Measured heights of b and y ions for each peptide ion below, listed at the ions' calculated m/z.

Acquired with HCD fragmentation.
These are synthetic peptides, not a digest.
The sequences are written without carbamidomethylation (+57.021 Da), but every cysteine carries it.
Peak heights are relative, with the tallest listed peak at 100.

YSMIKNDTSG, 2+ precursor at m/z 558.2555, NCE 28
163.071 62 y2
251.103 76 b2
264.119 4 y3
382.143 22 b3
426.700 5 b7^2
433.208 10 y8^2
476.724 5 y9^2
477.223 12 b8^2
493.189 5 y5
495.227 10 b4
520.740 2 b9^2
621.284 85 y6
623.322 2 b5
734.368 69 y7
737.365 4 b6
852.392 16 b7
865.408 100 y8
952.440 70 y9
953.440 54 b8

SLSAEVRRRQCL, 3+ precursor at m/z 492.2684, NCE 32
201.123 10 b2
494.285 7 y7^2
558.806 2 y8^2
592.336 4 b10^2
594.325 9 y9^2
637.841 100 y10^2
694.383 6 y11^2

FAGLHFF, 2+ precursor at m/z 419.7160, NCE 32
166.086 30 y1
219.113 46 b2
276.134 18 b3
313.155 22 y2
450.214 100 y3
526.277 61 b5
620.319 43 y5
691.356 42 y6

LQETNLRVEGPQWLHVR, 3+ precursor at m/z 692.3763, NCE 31
175.119 7 y1
242.150 22 b2
274.187 2 y2
371.193 3 b3
411.246 7 y3
468.264 5 y7^2
496.775 2 y8^2
524.330 6 y4
688.881 4 y11^2
710.410 9 y5
745.423 4 y12^2
802.444 9 y13^2
838.468 2 y6
852.968 28 y14^2
917.490 100 y15^2
935.521 2 y7
981.519 18 y16^2
992.542 7 y8
1083.579 2 b9
1121.585 2 y9
1220.653 2 y10

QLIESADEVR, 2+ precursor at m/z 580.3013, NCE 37
175.119 33 y1
242.150 28 b2
274.187 56 y2
355.234 10 b3
403.230 45 y3
518.257 17 y4
589.294 26 y5
676.326 97 y6
805.369 100 y7
918.453 98 y8
1031.537 9 y9

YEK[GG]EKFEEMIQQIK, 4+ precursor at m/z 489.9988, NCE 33
147.113 41 y1
258.661 4 y4^2
260.197 34 y2
293.113 38 b2
315.203 6 y5^2
388.255 19 y3
470.232 3 b6^2
516.314 100 y4
535.251 20 b3
599.275 47 b8^2
604.294 3 b13^3
629.398 55 y5
664.294 19 b4
664.795 16 b9^2
760.439 9 y6
792.389 5 b5
939.457 6 b6
1068.500 4 b7
1197.542 16 b8
1328.583 5 b9

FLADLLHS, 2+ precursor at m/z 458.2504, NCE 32
243.109 100 y2
261.160 27 b2
332.197 1 b3
356.193 15 y3
469.277 12 y4
584.304 15 y5
655.341 73 y6
768.425 14 y7

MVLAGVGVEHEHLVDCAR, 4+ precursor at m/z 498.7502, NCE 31
175.119 14 y1
231.116 33 b2
344.200 7 b3
406.187 18 y3
474.558 10 y12^3
507.581 4 y13^3
521.214 17 y4
526.588 6 y14^3
550.267 10 y15^3
568.767 22 y9^2
587.962 3 y16^3
620.282 22 y5
633.288 19 y10^2
682.822 8 y11^2
711.333 100 y12^2
733.366 15 y6
760.867 14 y13^2
789.378 78 y14^2
824.897 63 y15^2
870.425 21 y7
881.439 5 y16^2
999.468 10 y8
1136.527 6 y9
1265.569 4 y10

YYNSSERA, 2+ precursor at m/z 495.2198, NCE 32
246.156 4 y2
327.134 8 b2
375.199 2 y3
441.177 1 b3
462.231 8 y4
549.263 25 y5
663.306 100 y6
826.369 31 y7